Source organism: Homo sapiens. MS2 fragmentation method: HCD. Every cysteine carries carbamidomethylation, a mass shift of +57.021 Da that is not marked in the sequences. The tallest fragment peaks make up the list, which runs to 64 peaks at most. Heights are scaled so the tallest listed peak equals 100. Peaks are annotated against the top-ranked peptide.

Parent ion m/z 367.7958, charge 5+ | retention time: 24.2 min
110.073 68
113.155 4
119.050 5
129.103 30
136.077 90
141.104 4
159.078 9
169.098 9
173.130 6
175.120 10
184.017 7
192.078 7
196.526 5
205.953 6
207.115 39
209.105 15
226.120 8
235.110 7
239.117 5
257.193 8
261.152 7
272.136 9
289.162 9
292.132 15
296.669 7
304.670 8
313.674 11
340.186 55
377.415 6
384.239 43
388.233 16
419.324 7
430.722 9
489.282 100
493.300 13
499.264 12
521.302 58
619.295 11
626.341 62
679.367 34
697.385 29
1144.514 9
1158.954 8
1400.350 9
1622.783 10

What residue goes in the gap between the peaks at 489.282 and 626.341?
The distance between the peaks is 137.059, which fits the residue mass of histidine (H), 137.059.

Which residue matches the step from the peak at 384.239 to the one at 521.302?
The distance between the peaks is 137.063, which fits the residue mass of histidine (H), 137.059.

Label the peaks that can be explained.
ion	m/z
y1 +R	175.120
y2 +N	289.162
y3 +V	388.233
y4 +T	489.282
y5 +H	626.341
y5++	313.674
y6 +A	697.385
y7++ +Y	430.722
b3 +RVQ	384.239
b4 +H	521.302
b4++	261.152
b5++ +A	296.669
b6 +S	679.367
b6++	340.186
y2-NH3	272.136
y5-H2O++	304.670
a4	493.300
internal-PA-CO	141.104
internal-AS	159.078
internal-PA	169.098
internal-AY-CO	207.115
internal-HA	209.105
internal-PAG	226.120
internal-AY	235.110
internal-HT	239.117
internal-GAY	292.132
imm(H)	110.073
imm(Y)	136.077

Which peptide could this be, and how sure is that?
RVQHASPAGAYAHTVNR
Reliability: 0.99

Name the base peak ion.
At m/z 489.282: y4, corresponding to the last 4 residues (TVNR), charge 1+.